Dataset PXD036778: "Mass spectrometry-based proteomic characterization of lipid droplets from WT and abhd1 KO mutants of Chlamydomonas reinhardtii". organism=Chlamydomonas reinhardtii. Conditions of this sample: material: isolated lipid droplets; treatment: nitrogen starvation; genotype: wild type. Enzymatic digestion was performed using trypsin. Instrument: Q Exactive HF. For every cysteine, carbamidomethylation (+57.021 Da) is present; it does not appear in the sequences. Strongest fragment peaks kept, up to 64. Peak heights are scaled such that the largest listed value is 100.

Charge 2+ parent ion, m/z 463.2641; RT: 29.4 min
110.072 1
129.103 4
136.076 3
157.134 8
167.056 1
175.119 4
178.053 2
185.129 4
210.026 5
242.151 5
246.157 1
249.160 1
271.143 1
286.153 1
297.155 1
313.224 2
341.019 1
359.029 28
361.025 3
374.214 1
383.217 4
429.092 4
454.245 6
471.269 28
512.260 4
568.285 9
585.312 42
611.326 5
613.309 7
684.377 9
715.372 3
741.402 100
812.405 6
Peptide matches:
#1 ALGVNPAQR - 99%
Mods: none | Elemental formula: C39H68N14O12 | Calculated mass: 924.5141 Da | Explained intensity: 72% | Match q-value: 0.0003 | Protein: Long-chain-fatty-acid--CoA ligase (CHLRE_13g566650v5, A0A2K3CZB0) | Taxon: Chlamydomonas reinhardtii | Precursor neutral mass: 924.514 Da | Stretches of unproven order: A1-L2, A7-Q8
Matched peaks: 157.134 a2+, 175.119 y1+, 185.129 b2+, 242.151 b3+, 271.143 int(GVN), 286.153 y2-NH3+, 297.155 int(PAQ), 374.214 y3+, 454.245 y4-NH3+, 471.269 y4+, 568.285 y5-NH3+, 585.312 y5+, 684.377 y6+, 741.402 y7+